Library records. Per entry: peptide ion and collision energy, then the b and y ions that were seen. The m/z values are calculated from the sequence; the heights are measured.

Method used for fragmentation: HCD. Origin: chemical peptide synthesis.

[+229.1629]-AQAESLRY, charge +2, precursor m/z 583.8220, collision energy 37
182.0812 = 0.087 "y(1)"
301.2073 = 0.304 "b(1)"
338.1823 = 0.065 "y(2)"
429.2659 = 0.391 "b(2)"
451.2664 = 0.065 "y(3)"
493.2850 = 0.413 "b(7)++"
500.3030 = 0.413 "b(3)"
538.2984 = 0.391 "y(4)"
629.3456 = 0.913 "b(4)"
667.3409 = 0.087 "y(5)"
716.3776 = 1.000 "b(5)"
738.3781 = 0.196 "y(6)"
829.4617 = 0.304 "b(6)"
866.4366 = 0.239 "y(7)"

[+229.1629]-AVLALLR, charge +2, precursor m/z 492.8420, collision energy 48
175.1190 = 0.940 "y(1)"
288.2030 = 0.120 "y(2)"
301.2073 = 0.530 "b(1)"
400.2757 = 0.790 "b(2)"
401.2871 = 0.170 "y(3)"
472.3242 = 0.060 "y(4)"
513.3598 = 1.000 "b(3)"
584.3969 = 0.840 "b(4)"
585.4083 = 0.270 "y(5)"
684.4767 = 0.050 "y(6)"
697.4810 = 0.090 "b(5)"

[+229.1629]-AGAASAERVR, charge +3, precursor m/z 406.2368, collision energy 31
175.1190 = 0.640 "y(1)"
215.6479 = 0.490 "y(3)++"
274.1874 = 0.130 "y(2)"
280.1692 = 0.050 "y(4)++"
301.2073 = 0.050 "b(1)"
315.6877 = 0.060 "y(5)++"
358.2288 = 0.180 "b(2)"
359.2037 = 0.120 "y(6)++"
394.7223 = 0.060 "y(7)++"
429.2659 = 1.000 "b(3)"
458.7516 = 0.290 "y(9)++"
472.2616 = 0.730 "b(8)++"
500.3030 = 0.800 "b(4)"
521.7958 = 0.360 "b(9)++"
559.3311 = 0.090 "y(4)"
587.3350 = 0.330 "b(5)"
630.3682 = 0.070 "y(5)"
658.3721 = 0.110 "b(6)"
717.4002 = 0.070 "y(6)"
787.4147 = 0.210 "b(7)"
788.4373 = 0.100 "y(7)"

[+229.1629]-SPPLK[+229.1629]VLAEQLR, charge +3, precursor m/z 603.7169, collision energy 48
175.1190 = 1.000 "y(1)"
288.2030 = 0.180 "y(2)"
317.2022 = 0.970 "b(1)"
414.2550 = 0.060 "b(2)"
416.2616 = 0.390 "y(3)"
491.3285 = 0.730 "b(5)++"
540.8627 = 0.360 "b(6)++"
545.3042 = 0.090 "y(4)"
593.3795 = 0.060 "y(8)++"
597.4047 = 0.200 "b(7)++"
616.3413 = 0.190 "y(5)"
624.3918 = 0.110 "b(4)"
632.9233 = 0.090 "b(8)++"
649.9215 = 0.020 "y(9)++"
697.4446 = 0.060 "b(9)++"
698.4479 = 0.180 "y(10)++"
729.4254 = 0.240 "y(6)"
746.9742 = 0.140 "y(11)++"
828.4938 = 0.240 "y(7)"
981.6497 = 0.020 "b(5)"
1185.7517 = 0.030 "y(8)"
1298.8357 = 0.020 "y(9)"
1395.8885 = 0.050 "y(10)"

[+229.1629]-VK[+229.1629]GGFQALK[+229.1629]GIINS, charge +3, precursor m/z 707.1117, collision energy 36
220.0928 = 0.231 "y(2)"
329.2386 = 0.205 "b(1)"
333.1768 = 0.077 "y(3)"
343.7519 = 0.128 "b(2)++"
372.2626 = 0.077 "b(3)++"
400.7733 = 0.231 "b(4)++"
474.3076 = 0.333 "b(5)++"
538.3369 = 1.000 "b(6)++"
573.8554 = 0.872 "b(7)++"
630.3975 = 0.385 "b(8)++"
800.5394 = 0.051 "b(4)"
809.0264 = 0.205 "b(9)++"
837.5371 = 0.231 "b(10)++"
860.5403 = 0.205 "y(6)"
894.0792 = 0.231 "b(11)++"
896.0483 = 0.077 "y(13)++"
947.6078 = 0.051 "b(5)"
950.6212 = 0.077 "b(12)++"
973.6243 = 0.205 "y(7)"
1044.6615 = 0.103 "y(8)"
1075.6664 = 0.051 "b(6)"
1146.7035 = 0.051 "b(7)"
1259.7876 = 0.051 "b(8)"

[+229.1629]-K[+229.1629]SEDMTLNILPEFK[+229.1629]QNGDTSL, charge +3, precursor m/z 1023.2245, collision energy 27
459.7685 = 0.085 "b(4)++"
575.8126 = 0.064 "b(6)++"
632.3546 = 0.149 "b(7)++"
689.3760 = 0.787 "b(8)++"
732.8802 = 0.277 "y(11)++"
745.9181 = 1.000 "b(9)++"
789.4222 = 0.085 "y(12)++"
802.4601 = 0.873 "b(10)++"
915.5078 = 0.043 "b(12)++"
1091.5895 = 0.043 "y(8)"
1167.6709 = 0.021 "b(14)++"
1238.6578 = 0.043 "y(9)"
1464.7532 = 0.298 "y(11)"
1490.8289 = 0.021 "b(9)"
1577.8373 = 0.043 "y(12)"
1603.9130 = 0.043 "b(10)"

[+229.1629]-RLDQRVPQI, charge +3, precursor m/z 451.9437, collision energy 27
132.1019 = 0.064 "y(1)"
193.6393 = 0.021 "b(1)++"
307.6948 = 1.000 "b(3)++"
357.2133 = 0.106 "y(3)"
449.7747 = 0.128 "b(5)++"
499.3088 = 0.064 "b(6)++"
547.8352 = 0.106 "b(7)++"
611.8645 = 0.064 "b(8)++"
740.4413 = 0.234 "y(6)"

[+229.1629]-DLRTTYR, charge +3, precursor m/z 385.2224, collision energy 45
175.1190 = 0.610 "y(1)"
307.6948 = 0.070 "b(3)++"
338.1823 = 0.180 "y(2)"
345.1971 = 1.000 "b(1)"
348.6930 = 0.020 "y(5)++"
358.2186 = 0.010 "b(4)++"
405.2350 = 0.100 "y(6)++"
439.2299 = 0.170 "y(3)"
458.2812 = 0.100 "b(2)"
540.2776 = 0.240 "y(4)"

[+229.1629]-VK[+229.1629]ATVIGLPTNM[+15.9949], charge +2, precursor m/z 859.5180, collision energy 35
166.0532 = 0.110 "y(1)"
280.0962 = 0.320 "y(2)"
329.2386 = 0.040 "b(1)"
381.1439 = 0.080 "y(3)"
478.1966 = 0.670 "y(4)"
535.8705 = 0.220 "b(6)++"
564.3813 = 1.000 "b(7)++"
591.2807 = 0.020 "y(5)"
620.9233 = 0.490 "b(8)++"
669.4497 = 0.020 "b(9)++"
686.4965 = 0.100 "b(2)"
719.9735 = 0.050 "b(10)++"
757.5336 = 0.090 "b(3)"
776.9950 = 0.040 "b(11)++"
858.5813 = 0.230 "b(4)"
957.6497 = 0.360 "b(5)"
1070.7338 = 0.290 "b(6)"
1127.7552 = 0.800 "b(7)"
1240.8394 = 0.560 "b(8)"
1438.9397 = 0.020 "b(10)"

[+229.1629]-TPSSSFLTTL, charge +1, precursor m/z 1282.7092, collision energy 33
331.2179 = 1.000 "b(1)"
334.1973 = 0.030 "y(3)"
515.3027 = 0.240 "b(3)"
602.3347 = 0.290 "b(4)"
689.3668 = 0.640 "b(5)"
836.4351 = 0.850 "b(6)"
949.5192 = 0.910 "b(7)"
952.4986 = 0.270 "y(9)"
1050.5669 = 0.530 "b(8)"
1151.6146 = 0.230 "b(9)"

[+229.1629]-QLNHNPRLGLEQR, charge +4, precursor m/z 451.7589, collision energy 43
175.1190 = 0.430 "y(1)"
303.1775 = 0.440 "y(2)"
358.2288 = 1.000 "b(1)"
361.7110 = 0.100 "b(4)++"
418.7325 = 0.070 "b(5)++"
432.2201 = 0.150 "y(3)"
436.2591 = 0.050 "y(7)++"
471.3128 = 0.390 "b(2)"
484.7854 = 0.630 "y(8)++"
541.8069 = 0.220 "y(9)++"
545.3042 = 0.060 "y(4)"
585.3558 = 0.560 "b(3)"
602.3256 = 0.240 "y(5)"
610.3364 = 0.100 "y(10)++"
630.3621 = 0.020 "b(9)++"
715.4097 = 0.270 "y(6)"
722.4147 = 0.050 "b(4)"

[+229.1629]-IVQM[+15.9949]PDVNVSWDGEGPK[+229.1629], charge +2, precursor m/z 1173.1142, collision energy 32
343.2543 = 0.415 "b(1)"
376.2757 = 0.073 "y(1)"
442.3227 = 0.366 "b(2)"
473.3285 = 0.268 "y(2)"
530.3500 = 0.610 "y(3)"
570.3813 = 0.488 "b(3)"
659.3926 = 0.049 "y(4)"
716.4140 = 1.000 "y(5)"
717.4167 = 0.439 "b(4)"
831.4410 = 0.171 "y(6)"
929.4964 = 0.098 "b(6)"
1017.5203 = 0.098 "y(7)"
1028.5648 = 0.049 "b(7)"
1104.5522 = 0.219 "y(8)"
1142.6077 = 0.049 "b(8)"
1203.6207 = 0.049 "y(9)"
1241.6761 = 0.049 "b(9)"
1317.6637 = 0.098 "y(10)"
1328.7081 = 0.024 "b(10)"
1416.7321 = 0.122 "y(11)"
1628.8118 = 0.073 "y(13)"
1629.8145 = 0.098 "b(12)"